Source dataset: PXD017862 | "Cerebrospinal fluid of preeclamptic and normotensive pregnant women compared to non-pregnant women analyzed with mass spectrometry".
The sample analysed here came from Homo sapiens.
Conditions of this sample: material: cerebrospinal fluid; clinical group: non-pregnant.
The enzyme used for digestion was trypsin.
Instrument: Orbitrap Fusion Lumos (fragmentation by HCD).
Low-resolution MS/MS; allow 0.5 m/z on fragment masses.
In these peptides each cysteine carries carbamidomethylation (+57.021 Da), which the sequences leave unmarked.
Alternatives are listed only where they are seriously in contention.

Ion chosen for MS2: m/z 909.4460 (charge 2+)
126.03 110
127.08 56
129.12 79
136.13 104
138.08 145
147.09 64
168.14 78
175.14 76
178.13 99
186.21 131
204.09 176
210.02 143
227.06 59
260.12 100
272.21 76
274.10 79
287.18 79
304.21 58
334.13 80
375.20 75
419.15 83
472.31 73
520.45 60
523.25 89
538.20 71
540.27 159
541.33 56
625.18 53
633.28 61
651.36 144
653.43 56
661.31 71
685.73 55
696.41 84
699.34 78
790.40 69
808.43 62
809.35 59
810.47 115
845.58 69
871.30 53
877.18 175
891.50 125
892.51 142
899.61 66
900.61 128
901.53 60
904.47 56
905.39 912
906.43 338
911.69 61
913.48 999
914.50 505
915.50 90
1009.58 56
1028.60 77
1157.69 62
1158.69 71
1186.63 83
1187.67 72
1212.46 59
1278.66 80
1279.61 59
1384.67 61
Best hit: FRDLEEDPYLPGNPR
P(correct): 99%
Runners-up: none found
Chemical formula: C81H120N22O26
Theoretical neutral mass: 1816.8744 Da
Precursor error: +1.7 ppm
Explained intensity: 54%
Backbone bonds with an ion: 9 of 14
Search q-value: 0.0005
From protein: Iduronate 2-sulfatase (IDS, P22304)
Location: 444-458
Organism: Homo sapiens
Order taken from the database: F1-R2, L4-E5, P8-Y9, P11-N13
Fragment annotation:
  913.48 y8+
  905.39 b7+
  914.50 y8+ iso1
  906.43 b7+ iso1
  540.27 y5+
  900.61 precursor-H2O++
  136.13 immonium Y
  523.25 y5-NH3+
  419.15 b3+
  1278.66 b10+
  287.18 b2-NH3+
  1028.60 y9+
  175.14 y1+
  272.21 y2+
  661.31 b5+
  790.40 b6+
  1157.69 y10+
  633.28 a5+
  1279.61 b10+ iso1
  304.21 b2+
  653.43 y6+
  541.33 y5+ iso1